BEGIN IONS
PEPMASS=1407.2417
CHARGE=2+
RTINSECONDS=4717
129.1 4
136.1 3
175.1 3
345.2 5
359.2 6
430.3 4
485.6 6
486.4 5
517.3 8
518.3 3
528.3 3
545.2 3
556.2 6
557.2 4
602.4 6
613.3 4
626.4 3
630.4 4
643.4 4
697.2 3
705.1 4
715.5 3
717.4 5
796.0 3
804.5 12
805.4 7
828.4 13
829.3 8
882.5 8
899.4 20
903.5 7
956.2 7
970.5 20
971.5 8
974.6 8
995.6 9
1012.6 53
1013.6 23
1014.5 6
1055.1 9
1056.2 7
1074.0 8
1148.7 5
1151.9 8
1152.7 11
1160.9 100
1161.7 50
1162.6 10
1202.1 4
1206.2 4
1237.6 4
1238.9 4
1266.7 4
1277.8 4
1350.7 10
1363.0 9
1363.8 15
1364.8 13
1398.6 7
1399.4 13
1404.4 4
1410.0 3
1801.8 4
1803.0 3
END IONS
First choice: KGEQINSAALPEMENQVAVSSLSAVIK
Reliability: very high, 98%
Formula: C120H205N33O42S
Error: +1.7 ppm
Bonds covered: 12 of 26
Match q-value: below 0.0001
Source protein: DNA mismatch repair protein Msh2 (Msh2, P43247)
Residues: 249-275
Species: Mus musculus
Neutral mass: 2812.469 Da
Ion assignments: {"1012.6": "b10", "1013.6": "b10 13C", "899.4": "b9", "828.4": "b8", "804.5": "y8", "995.6": "b10-NH3", "974.6": "y10", "882.5": "b9-NH3", "517.3": "y5", "829.3": "b8 13C", "903.5": "y9", "805.4": "y8 13C", "359.2": "y3", "556.2": "b5", "717.4": "y7", "129.1": "y1-H2O", "430.3": "y4", "630.4": "y6", "518.3": "y5 13C", "528.3": "a5"}

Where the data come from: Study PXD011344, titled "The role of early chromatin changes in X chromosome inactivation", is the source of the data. The sample under study is from Mus musculus. The sample: strain: TX1072 female embryonic stem cell line or derived clone; material: embryonic stem cell nuclear extract; extract: anti-FLAG immunoprecipitation, on-bead digest. Protease used: trypsin. Data were collected with HCD fragmentation on Orbitrap Fusion. Low-resolution MS/MS; allow 0.5 m/z on fragment masses.